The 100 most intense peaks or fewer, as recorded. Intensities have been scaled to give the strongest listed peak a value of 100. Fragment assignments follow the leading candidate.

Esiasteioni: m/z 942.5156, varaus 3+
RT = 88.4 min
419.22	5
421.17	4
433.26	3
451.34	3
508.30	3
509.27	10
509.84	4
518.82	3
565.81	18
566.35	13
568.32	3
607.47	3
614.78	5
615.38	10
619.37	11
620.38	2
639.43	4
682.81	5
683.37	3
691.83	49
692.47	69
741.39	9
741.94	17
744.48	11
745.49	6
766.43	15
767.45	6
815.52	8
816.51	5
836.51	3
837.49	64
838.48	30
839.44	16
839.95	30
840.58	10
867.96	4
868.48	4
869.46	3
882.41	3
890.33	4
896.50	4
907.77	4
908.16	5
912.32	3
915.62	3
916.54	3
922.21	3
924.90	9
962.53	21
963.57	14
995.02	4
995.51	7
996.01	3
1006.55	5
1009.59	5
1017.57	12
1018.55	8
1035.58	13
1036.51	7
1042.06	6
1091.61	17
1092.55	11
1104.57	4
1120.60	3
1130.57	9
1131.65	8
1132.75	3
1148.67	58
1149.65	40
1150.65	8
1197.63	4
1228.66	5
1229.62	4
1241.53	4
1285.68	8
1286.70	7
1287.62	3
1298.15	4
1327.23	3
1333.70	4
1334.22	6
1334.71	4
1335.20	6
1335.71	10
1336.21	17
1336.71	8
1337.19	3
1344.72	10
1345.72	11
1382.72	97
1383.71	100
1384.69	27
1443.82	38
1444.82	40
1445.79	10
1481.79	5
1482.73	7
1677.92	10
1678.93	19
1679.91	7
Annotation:
b1: 433.26
y12²⁺: 614.78
b3: 619.37
b3+i: 620.38
y14²⁺: 691.83
y15²⁺: 741.39
y8: 744.48
y8+i: 745.49
b4: 766.43
b4+i: 767.45
y9: 815.52
y9+i: 816.51
b5: 837.49
b5+i: 838.48
y17²⁺: 839.95
b14²⁺: 867.96
b6-H2O: 916.54
y10: 962.53
y10+i: 963.57
y20²⁺: 995.02
b7-H2O: 1017.57
b7: 1035.58
b7+i: 1036.51
y11: 1091.61
y11+i: 1092.55
b8-H2O: 1130.57
b8: 1148.67
b8+i: 1149.65
y13: 1285.68
y13+i: 1286.70
b10: 1344.72
y14: 1382.72
y14+i: 1383.71
b11: 1443.82
b11+i: 1444.82
y15: 1481.79
y17: 1677.92
First choice: [TMTpro]-QGEFAPTLPVVPGHEFAGTVAALGR
Confidence: 0.99
Modifications: a TMTpro tag on the N-terminus | Calculated mass: 2824.5197 Da | Mass error: +1.9 ppm | Cleavages seen: 14 of 24 | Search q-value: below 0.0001 | Protein match: 2-deoxy-scyllo-inosamine dehydrogenase (KY5_1812, A0A291Q4W5) | Protein positions: 45-69 | Organism: Streptomyces formicae | Stretches of unproven order: G2-E3, P6-T7, P9-V10, G18-R25

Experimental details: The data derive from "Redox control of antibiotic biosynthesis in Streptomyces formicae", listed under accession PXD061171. The specimen is from Streptomyces formicae. Conditions of this sample: material: whole-cell biomass; medium: SFM agar; time: 5 days growth. Digest: trypsin. Acquisition: CID on Orbitrap Eclipse. MS2 resolution: low (0.5 m/z tolerance).